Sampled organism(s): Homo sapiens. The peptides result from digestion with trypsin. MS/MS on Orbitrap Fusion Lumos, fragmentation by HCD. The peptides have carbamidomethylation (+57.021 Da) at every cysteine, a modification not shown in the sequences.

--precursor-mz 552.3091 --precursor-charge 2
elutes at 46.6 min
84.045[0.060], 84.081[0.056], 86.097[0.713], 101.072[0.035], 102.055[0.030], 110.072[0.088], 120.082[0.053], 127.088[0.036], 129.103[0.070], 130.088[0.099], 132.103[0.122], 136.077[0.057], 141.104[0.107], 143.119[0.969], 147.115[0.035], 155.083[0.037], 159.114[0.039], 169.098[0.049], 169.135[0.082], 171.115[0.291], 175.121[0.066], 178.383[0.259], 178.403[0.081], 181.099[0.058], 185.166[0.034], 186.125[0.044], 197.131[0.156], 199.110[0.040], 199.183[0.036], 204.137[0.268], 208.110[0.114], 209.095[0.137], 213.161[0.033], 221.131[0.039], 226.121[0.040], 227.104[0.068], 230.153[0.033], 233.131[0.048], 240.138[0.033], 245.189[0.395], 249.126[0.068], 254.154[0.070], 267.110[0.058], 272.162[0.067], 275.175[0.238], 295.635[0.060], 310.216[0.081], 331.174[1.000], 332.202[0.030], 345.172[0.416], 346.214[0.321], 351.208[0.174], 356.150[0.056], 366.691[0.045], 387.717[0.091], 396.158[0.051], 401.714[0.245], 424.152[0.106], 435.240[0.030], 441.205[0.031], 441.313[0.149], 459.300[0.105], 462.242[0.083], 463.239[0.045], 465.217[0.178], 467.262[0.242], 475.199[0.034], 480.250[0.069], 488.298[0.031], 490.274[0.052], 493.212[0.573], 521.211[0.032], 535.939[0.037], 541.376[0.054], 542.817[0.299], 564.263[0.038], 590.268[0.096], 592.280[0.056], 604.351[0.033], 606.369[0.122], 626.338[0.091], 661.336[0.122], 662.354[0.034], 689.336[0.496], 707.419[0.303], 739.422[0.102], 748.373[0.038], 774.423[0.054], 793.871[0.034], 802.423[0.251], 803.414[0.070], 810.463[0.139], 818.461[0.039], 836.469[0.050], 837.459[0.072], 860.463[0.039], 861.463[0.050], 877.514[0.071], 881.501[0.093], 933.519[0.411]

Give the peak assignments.
| m/z | ion |
|---|---|
| 147.115 | y1 |
| 606.369 | y5 |
| 707.419 | y6 |
| 836.469 | y7 |
| 933.519 | y8 |
| 467.262 | y8^2+ |
| 171.115 | b2 |
| 129.103 | y1-18 |
| 130.088 | y1-17 |
| 230.153 | y2-64 |
| 818.461 | y7-18 |
| 480.250 | b5-18 |
| 143.119 | a2 |
| 84.045 | immonium E-18 |
| 84.081 | immonium K-17 |
| 86.097 | immonium L/I |
| 102.055 | immonium E |

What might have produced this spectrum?
VAPETKAIM[+15.9949]K (0.99)